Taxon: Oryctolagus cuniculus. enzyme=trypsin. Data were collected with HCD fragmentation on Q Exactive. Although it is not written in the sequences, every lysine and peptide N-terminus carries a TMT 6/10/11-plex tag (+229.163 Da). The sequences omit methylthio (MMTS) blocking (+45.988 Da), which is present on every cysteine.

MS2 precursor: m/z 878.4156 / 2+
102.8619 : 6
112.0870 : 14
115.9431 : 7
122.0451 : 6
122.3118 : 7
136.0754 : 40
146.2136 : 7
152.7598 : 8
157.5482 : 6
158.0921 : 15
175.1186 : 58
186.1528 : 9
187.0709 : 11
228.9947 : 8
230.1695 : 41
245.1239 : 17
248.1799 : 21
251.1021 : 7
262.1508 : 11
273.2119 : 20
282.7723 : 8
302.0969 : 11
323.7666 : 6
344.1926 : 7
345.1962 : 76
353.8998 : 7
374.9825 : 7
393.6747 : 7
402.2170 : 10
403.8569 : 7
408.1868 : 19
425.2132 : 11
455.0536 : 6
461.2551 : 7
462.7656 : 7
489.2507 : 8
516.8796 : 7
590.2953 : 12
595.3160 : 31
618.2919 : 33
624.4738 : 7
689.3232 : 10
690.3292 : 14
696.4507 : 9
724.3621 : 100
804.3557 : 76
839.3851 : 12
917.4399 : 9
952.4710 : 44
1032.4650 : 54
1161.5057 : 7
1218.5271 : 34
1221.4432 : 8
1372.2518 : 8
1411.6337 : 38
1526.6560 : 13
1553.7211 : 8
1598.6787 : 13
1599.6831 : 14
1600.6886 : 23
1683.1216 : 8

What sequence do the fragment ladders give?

The precursor appears at m/z 878.4156 with charge 2+; its neutral mass is 1754.817 Da.

The y-ion series, read from the C-terminus, with a start of 19.018 (water plus a proton):
y1 175.1186: +156.1008 = R
y2 262.1508: +87.0322 = S
y3 425.2132: +163.0624 = Y
y5 595.3160: +170.1028 = a gap that could be A + V, or G + L/I
y6 724.3621: +129.0461 = E
y7 839.3851: +115.0230 = D
y8 952.4710: +113.0859 = L/I
y ion 1411.6337: +459.1627 = a gap of unknown composition
Whole peptide (MH+) minus the last y ion: 344.19 = maybe D, after taking off the terminal +229.16

Reading from the N-terminal end, the b series starts at a proton (1.007):
b1 345.1962: +344.1889 = maybe D, after taking off the terminal +229.16
b2 402.2170: +57.0208 = G
b3 489.2507: +87.0337 = S
b4 618.2919: +129.0412 = E
b5 689.3232: +71.0313 = A
b6 804.3557: +115.0325 = D
b7 917.4399: +113.0842 = L/I
b8 1032.4650: +115.0251 = D
b9 1161.5057: +129.0407 = E
b10 1218.5271: +57.0214 = G

b 1218.5271 plus y 425.2132 differs from the neutral mass plus two protons by 113.09 = L/I

These singly charged ions give only part of the sequence: {344.1889}GSEADLDEGLYSR. L = Leu or Ile.

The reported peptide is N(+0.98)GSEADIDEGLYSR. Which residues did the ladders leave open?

344.1889: (+229.16)-N(+0.98), 344.190 by calculation
The whole peptide comes to 1754.816 Da, against 1754.817 measured.

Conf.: very strong, 99%
Fragment annotation: immonium R-17 at 112.0870, immonium Y at 136.0754, y1-17 at 158.0921, y1 at 175.1186, internal-AD at 187.0709, intact tag at 230.1695, y2-17 at 245.1239, internal-YS at 251.1021, y2 at 262.1508, internal-DEG at 302.0969, b1 at 345.1962, b2 at 402.2170, y3-17 at 408.1868, y3 at 425.2132, a3 at 461.2551, b3 at 489.2507, a4 at 590.2953, y5 at 595.3160, b4 at 618.2919, b5 at 689.3232, y6 at 724.3621, b6 at 804.3557, y7 at 839.3851, b7 at 917.4399, y8 at 952.4710, b8 at 1032.4650, b9 at 1161.5057, b10 at 1218.5271, y13 at 1411.6337